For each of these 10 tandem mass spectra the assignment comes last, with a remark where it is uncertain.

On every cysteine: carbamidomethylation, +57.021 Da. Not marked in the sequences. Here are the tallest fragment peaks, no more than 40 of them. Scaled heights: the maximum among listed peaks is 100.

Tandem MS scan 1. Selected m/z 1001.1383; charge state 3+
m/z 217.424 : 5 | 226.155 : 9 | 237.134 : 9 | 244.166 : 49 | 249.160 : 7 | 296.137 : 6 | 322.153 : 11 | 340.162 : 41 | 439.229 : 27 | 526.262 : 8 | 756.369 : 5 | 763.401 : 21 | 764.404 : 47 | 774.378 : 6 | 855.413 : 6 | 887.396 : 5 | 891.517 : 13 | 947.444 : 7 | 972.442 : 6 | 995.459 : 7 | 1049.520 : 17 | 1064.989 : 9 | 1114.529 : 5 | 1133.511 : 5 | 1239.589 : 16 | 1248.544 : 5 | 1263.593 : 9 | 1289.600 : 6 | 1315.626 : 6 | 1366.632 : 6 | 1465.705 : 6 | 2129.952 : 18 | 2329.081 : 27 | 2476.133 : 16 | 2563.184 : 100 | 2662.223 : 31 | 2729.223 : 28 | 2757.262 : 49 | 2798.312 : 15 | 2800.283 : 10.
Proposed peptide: TTHVSFTVGESFNETTVDGRPCTSFPK (strong)
Chemical formula: C130H197N35O45S
Mass error: +0.2 ppm
Share of listed intensity explained: 58%
Stretches of unproven order: T1-H3, G9-E14, V17-D18, G19-F25, P26-K27
Peak assignments:
mz,ion
2563.184,y(23)
244.166,y(2)
340.162,b(3)
2662.223,y(24)
2329.081,y(21)
439.229,b(4)
1049.520,y(9)
2476.133,y(22)
322.153,b(3)-H2O
1263.593,y(11)
1064.989,y(19)^2
226.155,y(2)-H2O
237.134,internal-HV
526.262,b(5)
995.459,prec-NH3^3
774.378,b(7)
1465.705,y(13)
1114.529,y(20)^2
756.369,b(7)-H2O

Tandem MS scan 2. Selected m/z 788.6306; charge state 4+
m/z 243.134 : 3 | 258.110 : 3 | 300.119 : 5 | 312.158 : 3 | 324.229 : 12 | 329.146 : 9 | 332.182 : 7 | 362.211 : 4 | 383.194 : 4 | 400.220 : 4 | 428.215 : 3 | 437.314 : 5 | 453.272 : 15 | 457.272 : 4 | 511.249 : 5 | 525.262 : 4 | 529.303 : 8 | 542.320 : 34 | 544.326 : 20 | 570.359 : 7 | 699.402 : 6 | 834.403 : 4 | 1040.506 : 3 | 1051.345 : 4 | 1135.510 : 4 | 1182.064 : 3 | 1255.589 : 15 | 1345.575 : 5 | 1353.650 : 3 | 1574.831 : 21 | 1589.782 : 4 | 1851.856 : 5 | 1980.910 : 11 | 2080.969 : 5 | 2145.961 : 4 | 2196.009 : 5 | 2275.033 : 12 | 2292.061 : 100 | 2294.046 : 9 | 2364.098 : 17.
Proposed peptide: AGAEVTIFAPDVEMMHVVNHCEGKPVADK (strong)
Chemical formula: C136H215N37O43S3
Mass error: -0.1 ppm
Share of listed intensity explained: 50%
Stretches of unproven order: A1-E4, T6-I7, P10-D11, H16-V17, V18-K24, P25-K29
Peak assignments:
mz,ion
2292.061,y(20)
1255.589,y(22)^2
2275.033,y(20)-NH3
1980.910,y(17)
329.146,b(4)
529.303,y(5)
1851.856,y(16)
511.249,b(6)-H2O
383.194,internal-APDV
400.220,a(5)
1589.782,y(14)
362.211,internal-TIF
1182.064,y(21)^2
1040.506,y(18)^2
1353.650,y(12)
428.215,b(5)
258.110,internal-GAE
312.158,internal-PDV

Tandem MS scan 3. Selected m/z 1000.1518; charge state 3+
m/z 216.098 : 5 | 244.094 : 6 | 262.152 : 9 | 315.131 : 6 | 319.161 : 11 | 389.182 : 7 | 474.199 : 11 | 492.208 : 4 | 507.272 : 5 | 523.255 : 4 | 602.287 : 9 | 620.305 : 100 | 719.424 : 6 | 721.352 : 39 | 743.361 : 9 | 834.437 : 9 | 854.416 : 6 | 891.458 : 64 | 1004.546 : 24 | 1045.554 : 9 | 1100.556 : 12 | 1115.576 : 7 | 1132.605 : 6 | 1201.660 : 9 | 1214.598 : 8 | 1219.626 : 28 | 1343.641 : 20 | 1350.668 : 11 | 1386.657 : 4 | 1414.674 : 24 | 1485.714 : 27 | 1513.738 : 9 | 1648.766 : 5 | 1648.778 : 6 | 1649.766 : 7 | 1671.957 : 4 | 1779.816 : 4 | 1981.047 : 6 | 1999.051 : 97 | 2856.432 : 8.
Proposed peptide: GVFHGIENFVNEAAYMSQLGLTPGFGDK (very strong)
Chemical formula: C136H200N34O41S
Mass error: +0.2 ppm
Share of listed intensity explained: 71%
Stretches of unproven order: G1-N8, F9-V10, G24-F25, G26-K28
Peak assignments:
mz,ion
620.305,y(6)
891.458,y(9)
721.352,y(7)
1219.626,y(12)
1485.714,b(14)
1004.546,y(10)
1414.674,b(13)
1343.641,b(12)
1100.556,b(10)
1350.668,y(13)
319.161,y(3)
474.199,internal-PGFGD
834.437,y(8)
743.361,b(14)^2
1513.738,y(14)
1214.598,b(11)
1115.576,y(11)-NH3
244.094,internal-EN
1132.605,y(11)
315.131,internal-NEA
1648.778,b(15)
854.416,b(8)
216.098,internal-SQ
523.255,y(5)
1779.816,b(16)

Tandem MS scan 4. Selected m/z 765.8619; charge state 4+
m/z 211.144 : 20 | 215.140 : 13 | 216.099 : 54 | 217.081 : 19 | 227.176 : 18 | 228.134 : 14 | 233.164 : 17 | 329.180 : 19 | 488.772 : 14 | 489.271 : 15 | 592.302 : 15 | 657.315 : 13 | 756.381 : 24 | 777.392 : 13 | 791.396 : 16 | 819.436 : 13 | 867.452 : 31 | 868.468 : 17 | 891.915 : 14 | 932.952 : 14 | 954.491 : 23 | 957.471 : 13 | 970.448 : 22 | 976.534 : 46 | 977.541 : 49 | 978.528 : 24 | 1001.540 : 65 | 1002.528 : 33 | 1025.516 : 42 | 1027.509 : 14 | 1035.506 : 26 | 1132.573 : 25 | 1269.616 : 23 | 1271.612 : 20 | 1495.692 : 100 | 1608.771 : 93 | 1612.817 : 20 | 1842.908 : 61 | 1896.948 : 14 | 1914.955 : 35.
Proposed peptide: TNISEEESEQATEMLVHNAQNLMQSVK (strong)
Chemical formula: C125H206N36O49S2
Mass error: +0.3 ppm
Share of listed intensity explained: 23%
Stretches of unproven order: T1-N2, S4-Q10, T12-E13, M14-V16, N18-Q20, N21-L22, M23-K27
Peak assignments:
mz,ion
1842.908,y(16)
216.099,b(2)
1132.573,y(10)
1269.616,y(11)
1612.817,y(14)
329.180,b(3)
592.302,y(5)
1896.948,y(17)-NH3
819.436,y(7)
957.471,y(17)^2

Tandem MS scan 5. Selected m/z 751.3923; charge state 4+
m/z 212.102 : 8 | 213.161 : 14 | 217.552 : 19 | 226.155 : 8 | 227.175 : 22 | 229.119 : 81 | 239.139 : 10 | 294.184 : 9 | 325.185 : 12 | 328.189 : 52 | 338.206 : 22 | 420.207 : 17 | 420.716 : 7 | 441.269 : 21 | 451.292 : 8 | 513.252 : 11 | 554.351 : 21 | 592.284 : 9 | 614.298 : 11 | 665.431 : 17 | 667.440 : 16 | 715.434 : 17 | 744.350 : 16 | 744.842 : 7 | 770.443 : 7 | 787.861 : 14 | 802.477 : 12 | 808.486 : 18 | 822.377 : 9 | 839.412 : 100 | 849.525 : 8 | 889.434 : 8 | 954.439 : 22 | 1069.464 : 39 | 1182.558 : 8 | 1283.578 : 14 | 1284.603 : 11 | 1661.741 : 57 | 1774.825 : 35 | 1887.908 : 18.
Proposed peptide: DLVILLFETALLSSGFTLDDPQTHSNR (very strong)
Chemical formula: C134H212N34O44
Mass error: +0.1 ppm
Share of listed intensity explained: 74%
Stretches of unproven order: D1-L2, F7-A10, G15-F16, P21-Q22, H24-R27
Peak assignments:
mz,ion
839.412,y(7)
229.119,b(2)
1661.741,y(15)
328.189,b(3)
1069.464,y(9)
1774.825,y(16)
227.175,internal-IL
954.439,y(8)
441.269,b(4)
554.351,b(5)
1887.908,y(17)
420.207,y(7)^2
744.350,y(13)^2
667.440,b(6)
213.161,internal-LV
787.861,y(14)^2
1283.578,y(11)
513.252,y(4)
614.298,y(5)
592.284,y(16)^3
822.377,y(7)-NH3
1182.558,y(10)

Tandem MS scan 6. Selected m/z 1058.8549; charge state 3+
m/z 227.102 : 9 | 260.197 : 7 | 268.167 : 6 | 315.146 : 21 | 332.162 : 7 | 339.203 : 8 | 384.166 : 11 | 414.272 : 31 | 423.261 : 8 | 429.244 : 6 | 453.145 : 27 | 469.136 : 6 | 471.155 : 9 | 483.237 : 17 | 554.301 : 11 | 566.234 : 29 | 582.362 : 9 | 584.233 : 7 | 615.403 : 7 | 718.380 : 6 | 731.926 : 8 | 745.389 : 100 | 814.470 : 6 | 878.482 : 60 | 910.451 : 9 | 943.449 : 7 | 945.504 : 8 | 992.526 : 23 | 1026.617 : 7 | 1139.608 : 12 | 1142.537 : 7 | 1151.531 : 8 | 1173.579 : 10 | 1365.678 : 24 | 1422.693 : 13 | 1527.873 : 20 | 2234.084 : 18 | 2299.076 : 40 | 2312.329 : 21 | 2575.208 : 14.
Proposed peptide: WQSVPLQLNVEDVDEGPEFNPNIMYLK (strong)
Chemical formula: C144H216N34O45S
Mass error: +1.5 ppm
Share of listed intensity explained: 29%
Stretches of unproven order: W1-Q2, S3-G16, P17-F19, P21-I23, L26-K27
Peak assignments:
mz,ion
878.482,y(7)
1365.678,y(11)
992.526,y(8)
315.146,b(2)
483.237,b(4)-H2O
554.301,y(4)
384.166,b(3)-H2O
339.203,internal-PLQ
423.261,y(3)
260.197,y(2)

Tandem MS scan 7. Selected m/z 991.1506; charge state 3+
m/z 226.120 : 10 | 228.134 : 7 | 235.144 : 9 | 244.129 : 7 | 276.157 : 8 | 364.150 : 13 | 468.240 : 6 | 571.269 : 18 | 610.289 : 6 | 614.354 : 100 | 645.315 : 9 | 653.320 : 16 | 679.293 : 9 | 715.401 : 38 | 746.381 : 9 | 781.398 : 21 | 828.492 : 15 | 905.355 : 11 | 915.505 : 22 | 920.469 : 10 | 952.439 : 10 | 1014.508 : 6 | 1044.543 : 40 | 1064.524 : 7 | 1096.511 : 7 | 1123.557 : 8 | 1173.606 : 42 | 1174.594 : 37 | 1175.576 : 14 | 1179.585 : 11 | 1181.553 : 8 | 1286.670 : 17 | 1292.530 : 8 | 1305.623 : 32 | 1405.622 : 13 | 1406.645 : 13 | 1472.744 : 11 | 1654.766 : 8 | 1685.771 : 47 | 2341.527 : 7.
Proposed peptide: DKPETPLPDEQSYNAIEESLTPLQEK (strong)
Chemical formula: C129H203N31O49
Mass error: -1.6 ppm
Share of listed intensity explained: 56%
Stretches of unproven order: D1-K2, P3-T5, P6-L7, P8-A15, P22-Q24, E25-K26
Peak assignments:
mz,ion
614.354,y(5)
1685.771,b(15)
1173.606,y(10)
1044.543,y(9)
715.401,y(6)
915.505,y(8)
781.398,b(7)
571.269,b(5)
1286.670,y(11)
828.492,y(7)
226.120,b(2)-H2O
276.157,y(2)
244.129,b(2)

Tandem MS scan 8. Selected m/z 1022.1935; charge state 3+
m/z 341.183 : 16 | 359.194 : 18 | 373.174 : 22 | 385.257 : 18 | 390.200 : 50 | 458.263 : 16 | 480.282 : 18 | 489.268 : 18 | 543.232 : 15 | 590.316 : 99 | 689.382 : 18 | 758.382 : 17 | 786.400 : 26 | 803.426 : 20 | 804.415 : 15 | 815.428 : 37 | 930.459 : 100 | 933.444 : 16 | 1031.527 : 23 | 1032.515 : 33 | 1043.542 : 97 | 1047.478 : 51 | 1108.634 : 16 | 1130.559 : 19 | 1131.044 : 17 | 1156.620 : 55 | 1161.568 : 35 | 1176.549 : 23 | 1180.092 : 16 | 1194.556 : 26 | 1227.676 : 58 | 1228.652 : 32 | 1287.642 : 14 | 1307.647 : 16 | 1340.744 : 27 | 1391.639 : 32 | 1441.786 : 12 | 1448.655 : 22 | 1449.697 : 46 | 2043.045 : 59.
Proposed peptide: ASSLVTDSANTFLSQTTLALIDSFTGYIK (strong)
Chemical formula: C137H218N32O47
Mass error: -2.1 ppm
Share of listed intensity explained: 45%
Stretches of unproven order: A1-L4, T6-T11, S14-T16, S23-T25, G26-K29
Peak assignments:
mz,ion
930.459,y(8)
1043.542,y(9)
1227.676,y(11)
1156.620,y(10)
1047.478,b(11)
815.428,y(7)
1340.744,y(12)
1194.556,b(12)
1176.549,b(12)-H2O
359.194,b(4)
480.282,y(4)
1307.647,b(13)
458.263,b(5)
341.183,b(4)-H2O
1441.786,y(13)

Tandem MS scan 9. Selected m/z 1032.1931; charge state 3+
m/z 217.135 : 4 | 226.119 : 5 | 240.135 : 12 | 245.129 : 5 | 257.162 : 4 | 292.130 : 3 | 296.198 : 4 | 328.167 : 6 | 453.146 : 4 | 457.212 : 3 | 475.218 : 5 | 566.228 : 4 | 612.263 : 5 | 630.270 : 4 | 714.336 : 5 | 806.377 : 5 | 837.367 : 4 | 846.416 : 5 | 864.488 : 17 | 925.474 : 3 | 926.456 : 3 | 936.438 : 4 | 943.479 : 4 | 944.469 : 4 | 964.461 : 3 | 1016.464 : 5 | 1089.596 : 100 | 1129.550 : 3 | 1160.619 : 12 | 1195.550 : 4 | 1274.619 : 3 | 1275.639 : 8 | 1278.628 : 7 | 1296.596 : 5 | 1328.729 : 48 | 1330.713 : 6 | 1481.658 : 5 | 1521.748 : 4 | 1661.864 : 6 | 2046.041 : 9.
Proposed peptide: SGSIDSTPVVVSYPFTEPAAPGAPFVSSVTK (weak)
Peak assignments:
mz,ion
1089.596,y(11)
1328.729,y(14)
864.488,y(8)
240.135,internal-PAA
475.218,internal-PFTE
226.119,internal-APG
245.129,internal-PF
296.198,internal-PVV
217.135,internal-PF-CO
943.479,b(10)
925.474,b(10)-H2O

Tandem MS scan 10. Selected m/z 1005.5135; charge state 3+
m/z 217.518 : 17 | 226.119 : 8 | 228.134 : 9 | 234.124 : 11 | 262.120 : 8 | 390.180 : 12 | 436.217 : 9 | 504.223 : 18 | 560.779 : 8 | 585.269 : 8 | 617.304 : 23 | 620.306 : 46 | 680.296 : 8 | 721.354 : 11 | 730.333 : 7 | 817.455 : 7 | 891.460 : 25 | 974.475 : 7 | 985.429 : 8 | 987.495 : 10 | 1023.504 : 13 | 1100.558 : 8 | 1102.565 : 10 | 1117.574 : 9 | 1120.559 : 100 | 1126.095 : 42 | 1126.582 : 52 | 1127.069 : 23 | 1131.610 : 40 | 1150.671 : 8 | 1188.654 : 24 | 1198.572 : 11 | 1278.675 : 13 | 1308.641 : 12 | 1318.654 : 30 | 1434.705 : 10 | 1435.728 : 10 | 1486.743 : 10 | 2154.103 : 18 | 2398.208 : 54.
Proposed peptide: NFQNIFPPSATLHLSNIPPSTTDDFLK (strong)
Chemical formula: C138H208N34O42
Mass error: +0.0 ppm
Share of listed intensity explained: 49%
Stretches of unproven order: N1-F2, P8-L14, S15-N16, P19-K27
Peak assignments:
mz,ion
1120.559,y(10)
2398.208,y(22)
1126.095,y(21)^2
891.460,b(16)^2
617.304,b(5)
504.223,b(4)
2154.103,y(20)
1023.504,y(9)
390.180,b(3)
721.354,y(6)-NH3
234.124,a(2)
1434.705,y(13)
1117.574,y(21)-NH3^2
228.134,internal-NI
560.779,y(10)^2
262.120,b(2)

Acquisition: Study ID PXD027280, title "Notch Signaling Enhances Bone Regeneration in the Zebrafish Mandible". This one is from Danio rerio. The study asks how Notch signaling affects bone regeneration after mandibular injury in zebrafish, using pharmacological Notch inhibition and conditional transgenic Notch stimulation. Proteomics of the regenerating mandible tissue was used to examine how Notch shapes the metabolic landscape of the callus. The peptides result from digestion with trypsin. Run on Q Exactive HF. Fragment peaks have been charge-reduced to 1+ wherever their charge could be determined.